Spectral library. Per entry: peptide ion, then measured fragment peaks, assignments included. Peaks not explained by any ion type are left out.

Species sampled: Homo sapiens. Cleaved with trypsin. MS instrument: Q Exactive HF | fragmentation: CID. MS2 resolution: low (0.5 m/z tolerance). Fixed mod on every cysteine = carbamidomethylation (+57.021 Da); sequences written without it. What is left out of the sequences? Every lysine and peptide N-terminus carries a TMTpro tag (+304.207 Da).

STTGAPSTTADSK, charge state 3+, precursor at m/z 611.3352
- (451.34 68) = y1
- (452.26 20) = y1 iso1
- (463.82 6) = y6(2+)
- (495.51 21) = b8-H2O(2+)
- (538.37 51) = y2
- (539.42 15) = y2 iso1
- (546.04 93) = b9-H2O(2+)
- (554.97 17) = b9(2+)
- (555.80 28) = y8(2+)
- (581.31 88) = b10-H2O(2+)
- (590.18 18) = b10(2+)
- (635.34 18) = y3-H2O
- (648.02 14) = b11(2+)
- (653.34 92) = y3
- (654.33 38) = y3 iso1
- (691.65 100) = b12(2+)
- (706.41 11) = y4-H2O
- (722.39 71) = b5
- (723.38 32) = b5 iso1
- (724.36 35) = y4
- (725.32 16) = y4 iso1
- (825.39 7) = y5
- (906.41 7) = b7
- (1007.52 6) = b8
How sure: secure, 99%

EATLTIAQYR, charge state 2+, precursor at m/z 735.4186
- (321.24 14) = y2-NH3
- (434.25 59) = b1
- (483.44 12) = y8(2+)
- (505.26 27) = b2
- (537.26 23) = y4
- (606.32 39) = b3
- (650.38 16) = y5
- (719.53 42) = b4
- (726.52 88) = precursor-H2O(2+)
- (751.37 24) = y6
- (752.35 11) = y6 iso1
- (802.47 31) = b5-H2O
- (820.43 43) = b5
- (864.45 28) = y7
- (915.57 33) = b6-H2O
- (933.53 21) = b6
- (965.51 44) = y8
- (966.61 12) = y8 iso1
- (1004.59 33) = b7
- (1036.57 100) = y9
- (1037.56 22) = y9 iso1
- (1132.65 24) = b8
- (1295.65 23) = b9
- (1296.61 14) = b9 iso1
How sure: secure, 99%

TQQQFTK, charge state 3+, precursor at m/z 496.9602
- (331.79 16) = b3(2+)
- (350.34 15) = y3(2+)
- (395.82 46) = b4(2+)
- (451.27 40) = y1
- (452.13 11) = y1 iso1
- (469.37 100) = b5(2+)
- (490.99 79) = precursor-H2O(3+)
- (519.89 41) = b6(2+)
- (552.31 62) = y2
- (553.31 12) = y2 iso1
- (662.29 10) = b3
- (699.43 22) = y3
- (700.38 6) = y3 iso1
- (790.39 14) = b4
How sure: probable, 95%

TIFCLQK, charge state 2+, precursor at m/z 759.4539
- (406.24 15) = b1
- (451.35 58) = y1
- (452.26 20) = y1 iso1
- (519.40 14) = b2
- (562.36 20) = y2-NH3
- (579.40 54) = y2
- (580.43 17) = y2 iso1
- (666.37 23) = b3
- (750.56 100) = precursor-H2O(2+)
- (826.35 16) = b4
- (852.47 19) = y4
- (939.53 41) = b5
- (999.54 26) = y5
- (1067.54 40) = b6
- (1068.50 25) = b6 iso1
How sure: secure, 99%

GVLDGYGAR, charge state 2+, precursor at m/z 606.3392
- (286.22 9) = y3-NH3
- (461.31 8) = b2
- (523.28 100) = y5
- (524.23 12) = y5 iso1
- (574.49 10) = b3
- (575.60 5) = b3 iso1
- (597.39 24) = precursor-H2O(2+)
- (689.36 85) = b4
- (690.34 11) = b4 iso1
- (746.34 7) = b5
- (751.34 5) = y7
- (881.48 5) = a6
- (909.49 13) = b6
- (1037.53 8) = b8
How sure: secure, 98%

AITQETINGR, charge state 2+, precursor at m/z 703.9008
- (348.21 9) = a1
- (376.28 12) = b1
- (489.35 8) = b2
- (560.32 15) = y5
- (590.38 12) = b3
- (671.19 8) = y6-H2O
- (695.04 100) = precursor-H2O(2+)
- (847.46 15) = b5
- (918.44 12) = y8
- (1031.52 19) = y9
How sure: probable, 95%